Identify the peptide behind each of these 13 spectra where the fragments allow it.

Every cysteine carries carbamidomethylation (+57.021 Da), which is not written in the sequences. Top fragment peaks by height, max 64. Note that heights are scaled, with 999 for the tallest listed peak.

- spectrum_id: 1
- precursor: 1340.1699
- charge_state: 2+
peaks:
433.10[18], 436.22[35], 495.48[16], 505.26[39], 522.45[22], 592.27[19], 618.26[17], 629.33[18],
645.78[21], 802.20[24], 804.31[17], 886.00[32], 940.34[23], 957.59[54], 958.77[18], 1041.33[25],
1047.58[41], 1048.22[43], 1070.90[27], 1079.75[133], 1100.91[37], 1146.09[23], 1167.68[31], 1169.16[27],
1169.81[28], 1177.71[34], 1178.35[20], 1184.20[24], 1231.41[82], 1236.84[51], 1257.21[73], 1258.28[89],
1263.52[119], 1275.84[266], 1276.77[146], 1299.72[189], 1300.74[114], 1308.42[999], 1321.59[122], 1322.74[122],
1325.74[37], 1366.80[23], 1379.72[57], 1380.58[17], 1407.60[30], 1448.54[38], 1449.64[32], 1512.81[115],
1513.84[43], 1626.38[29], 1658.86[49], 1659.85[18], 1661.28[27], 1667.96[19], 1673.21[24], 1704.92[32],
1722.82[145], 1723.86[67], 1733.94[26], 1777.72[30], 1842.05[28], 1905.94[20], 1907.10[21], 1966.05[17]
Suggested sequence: GPGNPVPGPLAPLPDYM[+15.9949]SEEKLQEK, 90%
Precursor mass error: -0.3 ppm | Bond coverage: 7 of 24 | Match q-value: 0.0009 | From protein: Pre-mRNA-processing-splicing factor 8 (PRPF8, Q6P2Q9) | Residues: 9-33 | Protein's organism: Homo sapiens | Order not fixed by the main ion series: G1-P2, G3-N4, P5-V6, P7-A11, P12-L13, P14-D15, Y16-E19, E20-K25
What each peak is: {"505.26": "b6-NH3", "522.45": "b6", "957.59": "b11", "958.77": "b11+i", "1079.75": "y19^2", "1167.68": "b13", "1177.71": "y21^2", "1236.84": "a14", "1258.28": "b24-H2O^2", "1263.52": "y23^2", "1379.72": "b15", "1380.58": "b15+i", "1512.81": "y12", "1513.84": "y12+i", "1704.92": "y14-H2O", "1722.82": "y14", "1723.86": "y14+i", "1905.94": "b19"}

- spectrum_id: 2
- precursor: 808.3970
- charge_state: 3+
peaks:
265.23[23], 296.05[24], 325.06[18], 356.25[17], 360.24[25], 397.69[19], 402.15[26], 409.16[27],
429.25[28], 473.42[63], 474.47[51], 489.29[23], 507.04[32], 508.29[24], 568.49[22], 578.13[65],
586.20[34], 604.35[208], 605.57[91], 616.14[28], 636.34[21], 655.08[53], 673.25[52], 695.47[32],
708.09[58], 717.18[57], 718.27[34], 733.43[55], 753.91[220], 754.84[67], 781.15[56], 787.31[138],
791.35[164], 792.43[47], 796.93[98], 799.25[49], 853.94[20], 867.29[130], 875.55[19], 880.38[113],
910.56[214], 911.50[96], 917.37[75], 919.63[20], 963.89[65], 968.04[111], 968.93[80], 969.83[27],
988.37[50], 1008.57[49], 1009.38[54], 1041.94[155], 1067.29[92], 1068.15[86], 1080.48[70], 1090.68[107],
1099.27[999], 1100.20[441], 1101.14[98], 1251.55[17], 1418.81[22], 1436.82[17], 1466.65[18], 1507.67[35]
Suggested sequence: TEELISPCALSM[+15.9949]STGPENKKSK, 90%
Precursor mass error: -1.2 ppm | Bond coverage: 6 of 21 | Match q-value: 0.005 | From protein: Muscular LMNA-interacting protein (MLIP, Q5VWP3) | Residues: 718-739 | Protein's organism: Homo sapiens | Order not fixed by the main ion series: T1-E3, P7-S13, T14-P16, N18-K22
What each peak is: {"360.24": "b3", "586.20": "b5", "604.35": "y5", "673.25": "b6", "733.43": "y6", "753.91": "b21-H2O^3", "867.29": "y16-H2O^2 or y16-NH3^2", "910.56": "b17^2 or y17-H2O^2", "988.37": "y9"}

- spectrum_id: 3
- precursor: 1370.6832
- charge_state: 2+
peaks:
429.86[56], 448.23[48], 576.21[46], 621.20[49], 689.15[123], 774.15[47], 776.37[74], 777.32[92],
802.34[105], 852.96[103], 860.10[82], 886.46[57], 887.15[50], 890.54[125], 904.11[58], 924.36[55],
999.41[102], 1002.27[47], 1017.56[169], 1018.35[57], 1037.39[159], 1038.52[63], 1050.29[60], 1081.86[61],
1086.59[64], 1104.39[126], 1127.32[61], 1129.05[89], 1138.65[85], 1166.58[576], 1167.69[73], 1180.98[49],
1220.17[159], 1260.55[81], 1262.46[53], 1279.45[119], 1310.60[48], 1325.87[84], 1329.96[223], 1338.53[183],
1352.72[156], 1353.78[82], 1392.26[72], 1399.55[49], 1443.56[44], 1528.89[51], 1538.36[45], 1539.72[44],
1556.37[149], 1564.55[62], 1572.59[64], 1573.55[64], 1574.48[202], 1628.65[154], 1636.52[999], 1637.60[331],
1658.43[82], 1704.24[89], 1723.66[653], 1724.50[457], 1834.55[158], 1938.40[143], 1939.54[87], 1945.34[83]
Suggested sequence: FLDALELSQSPM[+15.9949]LLELM[+15.9949]TEVLCR, 99%
Precursor mass error: -0.5 ppm | Bond coverage: 11 of 22 | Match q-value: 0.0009 | From protein: DNA-dependent protein kinase catalytic subunit (PRKDC, P78527) | Residues: 1746-1768 | Protein's organism: Homo sapiens | Order not fixed by the main ion series: F1-E6, S8-Q9, M12-L13, T18-V20, L21-R23
What each peak is: {"448.23": "y3", "689.15": "b6", "774.15": "a7", "777.32": "y6", "802.34": "b7", "924.36": "y7", "999.41": "b9-H2O", "1017.56": "b9 or y17-H2O^2", "1037.39": "y8", "1038.52": "y8+i", "1081.86": "y18-H2O^2", "1086.59": "b10-H2O", "1104.39": "b10", "1138.65": "y19-H2O^2", "1166.58": "y9", "1167.69": "y9+i", "1262.46": "y10-NH3", "1279.45": "y10", "1443.56": "b13-H2O", "1539.72": "y12", "1574.48": "b14", "1636.52": "y13", "1637.60": "y13+i", "1723.66": "y14", "1724.50": "y14+i"}

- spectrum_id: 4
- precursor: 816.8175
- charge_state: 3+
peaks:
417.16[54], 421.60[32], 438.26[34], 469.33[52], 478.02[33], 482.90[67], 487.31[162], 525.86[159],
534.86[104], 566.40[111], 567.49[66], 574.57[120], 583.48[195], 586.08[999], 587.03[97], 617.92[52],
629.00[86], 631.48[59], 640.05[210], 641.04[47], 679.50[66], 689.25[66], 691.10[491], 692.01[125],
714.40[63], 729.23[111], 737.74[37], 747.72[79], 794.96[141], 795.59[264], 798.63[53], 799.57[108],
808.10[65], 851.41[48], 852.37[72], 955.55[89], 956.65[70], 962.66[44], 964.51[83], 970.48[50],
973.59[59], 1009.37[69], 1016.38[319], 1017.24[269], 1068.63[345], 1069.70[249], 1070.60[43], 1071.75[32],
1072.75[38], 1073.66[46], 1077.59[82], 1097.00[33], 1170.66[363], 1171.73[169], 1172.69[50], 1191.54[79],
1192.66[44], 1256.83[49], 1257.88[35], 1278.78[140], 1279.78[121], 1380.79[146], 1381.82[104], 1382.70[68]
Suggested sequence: HPPALGTPALLPLPPPQLLSPPPK, 90%
Precursor mass error: +0.1 ppm | Bond coverage: 7 of 23 | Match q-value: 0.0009 | From protein: Protein capicua homolog (CIC, Q96RK0) | Residues: 404-427 | Protein's organism: Homo sapiens | Order not fixed by the main ion series: H1-L10, P15-L19, P21-K24
What each peak is: {"438.26": "y4", "534.86": "b11^2", "574.57": "b12-H2O^2", "583.48": "b12^2", "586.08": "y11^2", "640.05": "b13^2", "691.10": "y13^2", "747.72": "y14^2", "794.96": "y15-H2O^2", "955.55": "b10", "962.66": "b19^2", "1068.63": "b11", "1069.70": "b11+i", "1073.66": "y10", "1170.66": "y11", "1171.73": "y11+i", "1278.78": "b13", "1279.78": "b13+i", "1380.79": "y13", "1381.82": "y13+i"}

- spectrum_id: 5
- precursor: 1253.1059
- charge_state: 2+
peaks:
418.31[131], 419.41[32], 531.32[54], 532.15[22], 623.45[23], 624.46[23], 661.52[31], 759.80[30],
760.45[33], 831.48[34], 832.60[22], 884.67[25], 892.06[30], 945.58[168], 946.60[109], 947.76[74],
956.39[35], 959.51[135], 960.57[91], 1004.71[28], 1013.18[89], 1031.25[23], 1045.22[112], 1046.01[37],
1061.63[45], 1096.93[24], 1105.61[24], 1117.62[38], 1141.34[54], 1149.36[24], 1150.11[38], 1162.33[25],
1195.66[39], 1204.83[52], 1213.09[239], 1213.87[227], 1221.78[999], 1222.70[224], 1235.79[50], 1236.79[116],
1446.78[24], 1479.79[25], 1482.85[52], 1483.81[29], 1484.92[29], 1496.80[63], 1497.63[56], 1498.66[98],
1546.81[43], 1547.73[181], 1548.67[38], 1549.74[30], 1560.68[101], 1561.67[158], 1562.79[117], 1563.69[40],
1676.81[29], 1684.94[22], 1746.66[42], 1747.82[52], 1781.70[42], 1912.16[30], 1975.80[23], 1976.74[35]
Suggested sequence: AHSVNNHAKPM[+15.9949]EIDGEVEIPSSK, 90%
Precursor mass error: +0.3 ppm | Bond coverage: 10 of 22 | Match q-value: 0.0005 | From protein: F-box-like/WD repeat-containing protein TBL1X (TBL1X, O60907) | Residues: 202-224 | Protein's organism: Homo sapiens | Order not fixed by the main ion series: A1-H2, V4-N6, P10-D14, G15-E16, V17-E18, P20-K23
What each peak is: {"418.31": "y4", "419.41": "y4+i", "531.32": "y5", "532.15": "y5+i", "623.45": "b6", "760.45": "b7", "831.48": "b8", "832.60": "b8+i", "945.58": "y9", "946.60": "y9+i", "959.51": "b9", "960.57": "b9+i", "1105.61": "y20^2", "1149.36": "y21^2", "1546.81": "y14", "1560.68": "b14", "1746.66": "b16", "1747.82": "b16+i"}

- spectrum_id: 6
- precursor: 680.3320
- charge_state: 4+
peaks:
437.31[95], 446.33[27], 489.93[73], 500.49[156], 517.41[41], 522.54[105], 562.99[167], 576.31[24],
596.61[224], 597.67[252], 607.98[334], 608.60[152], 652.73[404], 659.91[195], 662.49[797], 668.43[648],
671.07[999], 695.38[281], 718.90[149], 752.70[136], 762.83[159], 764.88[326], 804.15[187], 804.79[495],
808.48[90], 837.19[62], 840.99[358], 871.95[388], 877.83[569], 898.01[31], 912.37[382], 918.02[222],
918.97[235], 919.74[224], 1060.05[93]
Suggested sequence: TFEEALARGDAASSPAPAASVGSSQGGAR, 90%
Precursor mass error: -0.6 ppm | Bond coverage: 3 of 28 | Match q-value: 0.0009 | From protein: Chromosome transmission fidelity protein 18 homolog (CHTF18, Q8WVB6) | Residues: 51-79 | Protein's organism: Homo sapiens | Order not fixed by the main ion series: T1-P15, A16-A18, A19-G22, S23-R29
What each peak is: {"608.60": "y14^2", "662.49": "y7", "752.70": "b15^2", "871.95": "b18^2"}

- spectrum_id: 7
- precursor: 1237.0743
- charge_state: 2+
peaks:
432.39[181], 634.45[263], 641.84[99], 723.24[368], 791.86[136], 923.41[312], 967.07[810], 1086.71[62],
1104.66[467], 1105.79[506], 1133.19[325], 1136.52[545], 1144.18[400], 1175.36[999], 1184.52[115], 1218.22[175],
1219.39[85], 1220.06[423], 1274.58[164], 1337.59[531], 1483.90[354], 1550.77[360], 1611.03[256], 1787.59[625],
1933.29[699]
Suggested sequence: unassigned

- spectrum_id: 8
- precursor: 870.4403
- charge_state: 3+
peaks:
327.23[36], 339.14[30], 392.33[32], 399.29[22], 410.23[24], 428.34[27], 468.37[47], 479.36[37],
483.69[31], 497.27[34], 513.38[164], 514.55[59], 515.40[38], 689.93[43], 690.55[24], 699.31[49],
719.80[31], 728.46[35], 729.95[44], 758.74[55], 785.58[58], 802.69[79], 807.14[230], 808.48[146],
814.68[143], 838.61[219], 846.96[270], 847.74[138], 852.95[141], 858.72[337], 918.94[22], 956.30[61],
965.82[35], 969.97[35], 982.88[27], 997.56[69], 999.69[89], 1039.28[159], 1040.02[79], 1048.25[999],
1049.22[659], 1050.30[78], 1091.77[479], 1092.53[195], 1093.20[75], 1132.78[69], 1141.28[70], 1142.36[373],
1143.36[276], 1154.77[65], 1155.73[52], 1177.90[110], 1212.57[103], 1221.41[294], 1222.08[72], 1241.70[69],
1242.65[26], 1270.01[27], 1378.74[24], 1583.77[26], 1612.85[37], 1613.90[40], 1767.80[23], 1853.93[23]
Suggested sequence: APSATSPSGQLPHHSSTQPLDLAPGR, 99%
Precursor mass error: -0.1 ppm | Bond coverage: 18 of 25 | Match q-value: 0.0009 | From protein: Ataxin-1-like (ATXN1L, P0C7T5) | Residues: 201-226 | Protein's organism: Homo sapiens | Order not fixed by the main ion series: Q10-L11, S16-T17, P19-D21, L22-A23, P24-R26
What each peak is: {"327.23": "b4", "410.23": "b5-H2O", "428.34": "b5", "483.69": "y9^2", "497.27": "b6-H2O", "513.38": "y5", "514.55": "y5+i", "689.93": "y13^2", "699.31": "b8", "758.74": "y14^2", "785.58": "y23^3", "807.14": "y15^2", "808.48": "y24-H2O^3", "814.68": "y24^3", "838.61": "y8", "846.96": "y25^3", "956.30": "y18^2", "997.56": "b11", "999.69": "y19^2", "1039.28": "y20-H2O^2", "1048.25": "y20^2", "1091.77": "y21^2", "1141.28": "b23^2", "1142.36": "y22^2", "1154.77": "y11", "1155.73": "y11+i", "1177.90": "y23^2", "1212.57": "y24-NH3^2 or y24-H2O^2", "1221.41": "y24^2", "1241.70": "y12", "1242.65": "y12+i", "1378.74": "y13", "1612.85": "y15", "1613.90": "y15+i", "1853.93": "y17"}

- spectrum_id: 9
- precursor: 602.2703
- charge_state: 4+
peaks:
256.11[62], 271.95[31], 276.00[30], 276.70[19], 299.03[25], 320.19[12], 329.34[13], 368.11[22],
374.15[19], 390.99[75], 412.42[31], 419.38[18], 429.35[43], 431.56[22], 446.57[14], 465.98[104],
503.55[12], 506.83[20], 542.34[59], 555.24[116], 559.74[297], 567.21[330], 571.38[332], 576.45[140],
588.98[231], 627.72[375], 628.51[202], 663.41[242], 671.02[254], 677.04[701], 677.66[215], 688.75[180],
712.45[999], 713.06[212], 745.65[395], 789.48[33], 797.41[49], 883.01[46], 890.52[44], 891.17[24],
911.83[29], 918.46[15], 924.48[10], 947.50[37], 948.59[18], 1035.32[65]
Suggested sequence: CDICQM[+15.9949]PFSVYSTLEKHM[+15.9949]K, 90%
Precursor mass error: -0.1 ppm | Bond coverage: 4 of 18 | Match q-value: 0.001 | From protein: B-cell lymphoma/leukemia 11B (BCL11B, Q9C0K0) | Residues: 856-874 | Protein's organism: Homo sapiens | Order not fixed by the main ion series: C1-Q5, M6-L14, H17-K19
What each peak is: {"431.56": "y3", "559.74": "y4", "677.66": "b5", "688.75": "y5"}

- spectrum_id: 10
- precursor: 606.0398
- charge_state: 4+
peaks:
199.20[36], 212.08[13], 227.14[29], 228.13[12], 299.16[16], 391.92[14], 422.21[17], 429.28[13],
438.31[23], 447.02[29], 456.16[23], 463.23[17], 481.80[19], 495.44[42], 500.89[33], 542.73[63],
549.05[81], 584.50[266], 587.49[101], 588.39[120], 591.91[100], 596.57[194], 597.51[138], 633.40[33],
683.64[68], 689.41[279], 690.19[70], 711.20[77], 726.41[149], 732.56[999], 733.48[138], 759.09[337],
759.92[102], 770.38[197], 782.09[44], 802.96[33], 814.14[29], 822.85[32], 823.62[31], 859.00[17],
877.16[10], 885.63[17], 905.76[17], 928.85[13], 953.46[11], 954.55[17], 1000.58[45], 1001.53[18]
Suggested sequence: no confident match

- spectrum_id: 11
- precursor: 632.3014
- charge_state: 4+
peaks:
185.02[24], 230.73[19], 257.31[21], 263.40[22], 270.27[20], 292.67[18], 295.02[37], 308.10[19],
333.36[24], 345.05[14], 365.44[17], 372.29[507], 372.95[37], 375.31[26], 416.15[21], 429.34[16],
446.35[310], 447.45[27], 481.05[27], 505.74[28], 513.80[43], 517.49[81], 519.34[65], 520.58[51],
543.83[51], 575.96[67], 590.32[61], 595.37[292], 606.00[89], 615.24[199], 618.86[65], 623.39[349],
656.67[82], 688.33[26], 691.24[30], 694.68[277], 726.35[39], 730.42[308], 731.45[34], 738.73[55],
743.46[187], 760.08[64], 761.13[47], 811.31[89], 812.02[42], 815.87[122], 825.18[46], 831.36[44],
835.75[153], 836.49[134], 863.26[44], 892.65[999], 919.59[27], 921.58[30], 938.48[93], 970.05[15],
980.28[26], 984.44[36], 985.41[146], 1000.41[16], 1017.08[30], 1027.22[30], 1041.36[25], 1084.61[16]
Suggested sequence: unassigned

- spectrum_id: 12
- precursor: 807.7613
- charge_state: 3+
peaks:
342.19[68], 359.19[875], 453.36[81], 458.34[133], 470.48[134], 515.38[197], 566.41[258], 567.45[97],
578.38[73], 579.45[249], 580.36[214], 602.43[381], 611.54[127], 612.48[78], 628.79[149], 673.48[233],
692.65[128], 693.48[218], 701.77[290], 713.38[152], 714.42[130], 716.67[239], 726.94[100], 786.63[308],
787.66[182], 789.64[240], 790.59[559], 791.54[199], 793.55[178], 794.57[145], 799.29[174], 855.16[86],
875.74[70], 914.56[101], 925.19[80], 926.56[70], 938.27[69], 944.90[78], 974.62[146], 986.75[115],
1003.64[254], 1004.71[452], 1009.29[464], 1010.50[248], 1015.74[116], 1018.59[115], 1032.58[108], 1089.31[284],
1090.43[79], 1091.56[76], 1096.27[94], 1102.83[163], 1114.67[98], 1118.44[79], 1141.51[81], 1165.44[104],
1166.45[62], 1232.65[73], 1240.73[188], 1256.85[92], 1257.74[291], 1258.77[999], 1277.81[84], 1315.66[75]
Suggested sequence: not identified

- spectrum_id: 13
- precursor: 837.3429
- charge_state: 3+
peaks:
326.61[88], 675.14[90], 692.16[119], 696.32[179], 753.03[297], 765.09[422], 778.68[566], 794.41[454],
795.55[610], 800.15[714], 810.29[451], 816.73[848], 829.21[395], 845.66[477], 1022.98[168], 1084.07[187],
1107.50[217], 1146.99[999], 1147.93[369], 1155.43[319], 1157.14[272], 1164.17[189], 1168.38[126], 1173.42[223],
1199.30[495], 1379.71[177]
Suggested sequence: no reliable match

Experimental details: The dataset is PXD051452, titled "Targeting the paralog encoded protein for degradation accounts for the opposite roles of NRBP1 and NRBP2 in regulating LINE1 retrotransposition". This one is from Homo sapiens. Enzyme used for proteolysis: trypsin. MS2 resolution: low (0.5 m/z tolerance).